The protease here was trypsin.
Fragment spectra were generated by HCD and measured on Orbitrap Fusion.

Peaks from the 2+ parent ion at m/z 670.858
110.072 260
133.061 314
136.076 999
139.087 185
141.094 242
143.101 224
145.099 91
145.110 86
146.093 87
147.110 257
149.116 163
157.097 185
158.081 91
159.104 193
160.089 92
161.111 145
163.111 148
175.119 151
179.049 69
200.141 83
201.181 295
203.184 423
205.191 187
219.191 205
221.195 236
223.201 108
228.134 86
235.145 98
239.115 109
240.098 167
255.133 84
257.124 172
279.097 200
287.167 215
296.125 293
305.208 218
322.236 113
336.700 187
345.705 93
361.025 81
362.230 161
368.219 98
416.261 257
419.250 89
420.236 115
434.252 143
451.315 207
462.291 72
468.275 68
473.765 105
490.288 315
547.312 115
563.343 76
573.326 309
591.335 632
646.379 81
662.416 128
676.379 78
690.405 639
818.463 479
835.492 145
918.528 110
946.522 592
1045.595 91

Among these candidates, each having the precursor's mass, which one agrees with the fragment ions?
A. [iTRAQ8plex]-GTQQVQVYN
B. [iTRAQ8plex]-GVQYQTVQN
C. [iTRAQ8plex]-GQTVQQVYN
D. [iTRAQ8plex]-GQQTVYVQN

[iTRAQ8plex]-GQTVQQVYN, choice C. Looking at matched b and y ions, we get 7 for A, 2 for B, 9 for C and 4 for D.

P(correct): 0.99
Peak labels: 136.076 is imm Y; 690.405 is b_4+; 591.335 is b_3+; 946.522 is b_6+; 818.463 is b_5+; 490.288 is b_2+; 133.061 is y_1+; 573.326 is b_3-H2O+; 296.125 is y_2+; 279.097 is y_2-NH3+; 257.124 is internal QQ; 362.230 is b_1+; 918.528 is a_6+; 1045.595 is b_7+; 228.134 is internal VQ; 563.343 is a_3+; 462.291 is a_2+